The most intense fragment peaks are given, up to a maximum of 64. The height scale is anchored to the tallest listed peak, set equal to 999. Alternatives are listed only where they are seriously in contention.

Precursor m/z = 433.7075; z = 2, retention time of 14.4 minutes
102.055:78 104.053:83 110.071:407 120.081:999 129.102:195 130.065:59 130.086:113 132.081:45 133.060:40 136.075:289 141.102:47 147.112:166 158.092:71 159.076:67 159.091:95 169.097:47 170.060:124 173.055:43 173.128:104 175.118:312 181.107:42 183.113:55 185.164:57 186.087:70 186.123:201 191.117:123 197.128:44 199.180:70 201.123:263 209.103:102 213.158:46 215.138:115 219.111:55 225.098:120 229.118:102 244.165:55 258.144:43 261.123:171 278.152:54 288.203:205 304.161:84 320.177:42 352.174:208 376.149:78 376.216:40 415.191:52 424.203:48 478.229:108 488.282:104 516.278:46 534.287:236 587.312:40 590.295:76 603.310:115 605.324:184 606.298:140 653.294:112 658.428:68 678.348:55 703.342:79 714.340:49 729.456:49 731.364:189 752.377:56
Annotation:
104.053 M immonium
129.102 y1-H2O
130.086 y1-NH3
136.075 Y immonium
147.112 y1
186.123 a2
261.123 y2-NH3
278.152 y2
376.149 y3-NH3
653.294 y5
752.377 y6
Proposed peptide: NVPYDMK
Probability correct: 0.75
Competing matches: something else 0.25
Neutral mass: 865.400 Da

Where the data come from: Sample: Arabidopsis thaliana. Experimental condition: material: anthers; time: flower stage 12-15; genotype: QQS overexpression (35S:QQS-Flag); extract: anti-FLAG immunoprecipitation. Digest: trypsin. Instrument = LTQ; fragmentation = HCD.